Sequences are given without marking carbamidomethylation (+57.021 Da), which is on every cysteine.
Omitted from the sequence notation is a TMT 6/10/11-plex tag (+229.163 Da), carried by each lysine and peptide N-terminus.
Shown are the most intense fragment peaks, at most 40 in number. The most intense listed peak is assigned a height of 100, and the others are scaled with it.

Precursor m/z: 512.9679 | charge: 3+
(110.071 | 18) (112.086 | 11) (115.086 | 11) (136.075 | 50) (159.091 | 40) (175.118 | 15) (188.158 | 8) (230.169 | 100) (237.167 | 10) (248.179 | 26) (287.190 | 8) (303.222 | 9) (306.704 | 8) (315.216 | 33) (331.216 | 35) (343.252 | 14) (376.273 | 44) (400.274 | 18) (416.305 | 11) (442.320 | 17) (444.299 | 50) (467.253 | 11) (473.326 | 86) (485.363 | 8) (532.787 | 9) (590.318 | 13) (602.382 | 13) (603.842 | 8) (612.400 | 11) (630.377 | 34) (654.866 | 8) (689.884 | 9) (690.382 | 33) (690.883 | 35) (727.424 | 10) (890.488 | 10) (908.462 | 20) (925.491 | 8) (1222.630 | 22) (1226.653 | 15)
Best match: TLWYDRPK 99%
Modified residues: only the fixed ones
Chemical formula: C67[13C]8H115N15[15N]2O17
Precursor mass error: -3.1 ppm
Intensity explained: 67%
Precursor neutral mass: 1535.882 Da
Peak identities: 112.086 is immonium R-NH3 | 136.075 is immonium Y | 159.091 is immonium W | 230.169 is cleaved tag | 237.167 is y2++ | 303.222 is a1 | 306.704 is y3-NH3++ | 315.216 is y3++ | 331.216 is b1 | 376.273 is y1 | 416.305 is a2 | 444.299 is b2 | 473.326 is y2 | 532.787 is b6++ | 602.382 is a3 | 603.842 is y7++ | 612.400 is y3-NH3 | 630.377 is b3 | 727.424 is y4-NH3 | 890.488 is y5-NH3 | 908.462 is b5

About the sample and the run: They suggest casein labelled with tandem mass tags (TMT) and measured in four runs, possibly as a method or standard test. Digestion protease: trypsin. The spectra were recorded with HCD fragmentation.